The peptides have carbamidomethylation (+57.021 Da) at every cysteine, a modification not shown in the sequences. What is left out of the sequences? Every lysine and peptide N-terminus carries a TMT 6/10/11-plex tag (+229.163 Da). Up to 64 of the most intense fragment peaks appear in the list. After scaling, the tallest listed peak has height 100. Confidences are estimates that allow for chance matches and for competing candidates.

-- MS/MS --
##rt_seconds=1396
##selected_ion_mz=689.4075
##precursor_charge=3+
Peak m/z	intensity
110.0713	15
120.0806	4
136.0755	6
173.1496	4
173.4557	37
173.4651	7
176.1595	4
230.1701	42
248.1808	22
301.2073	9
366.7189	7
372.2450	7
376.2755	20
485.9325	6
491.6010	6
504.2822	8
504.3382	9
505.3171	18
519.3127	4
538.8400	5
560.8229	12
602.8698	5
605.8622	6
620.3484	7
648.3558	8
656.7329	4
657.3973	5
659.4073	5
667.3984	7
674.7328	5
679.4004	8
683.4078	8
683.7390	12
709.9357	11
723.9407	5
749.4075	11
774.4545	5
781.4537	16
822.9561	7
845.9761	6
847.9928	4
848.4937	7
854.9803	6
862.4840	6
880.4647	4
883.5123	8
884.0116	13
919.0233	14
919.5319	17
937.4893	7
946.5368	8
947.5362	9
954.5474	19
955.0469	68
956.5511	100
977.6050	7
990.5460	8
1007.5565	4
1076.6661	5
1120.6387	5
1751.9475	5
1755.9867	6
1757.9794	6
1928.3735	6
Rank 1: AAFETLQVKDEK
Posterior probability: 0.99
Competing matches: none found
Modified residues: only the fixed ones; Formula: C85[13C]12H159N18[15N]3O27; Monoisotopic mass: 2065.2028 Da; Error: -1.0 ppm; Matched intensity: 36%; Precursor neutral mass: 2065.201 Da; Order taken from the database: none
Matched peaks: 120.0806 imm(F), 230.1701 intact tag, 301.2073 b1, 372.2450 b2, 376.2755 y1, 505.3171 y2, 519.3127 b3, 538.8400 y5^2, 602.8698 y6^2, 620.3484 y3, 648.3558 b4, 659.4073 y7^2, 683.4078 prec-H2O^3, 683.7390 prec-NH3^3, 709.9357 y8^2, 723.9407 b9^2, 749.4075 b5, 774.4545 y9^2, 781.4537 b10^2, 845.9761 b11^2, 847.9928 y10^2, 848.4937 y10^2 13C, 862.4840 b6, 883.5123 y11^2, 884.0116 y11^2 13C, 977.6050 y4, 990.5460 b7, 1076.6661 y5

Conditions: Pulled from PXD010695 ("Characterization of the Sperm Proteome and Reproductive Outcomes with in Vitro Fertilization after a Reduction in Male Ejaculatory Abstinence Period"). Biological source: Homo sapiens. Enzymatic digestion was performed using trypsin. Instrument: Orbitrap Fusion, HCD.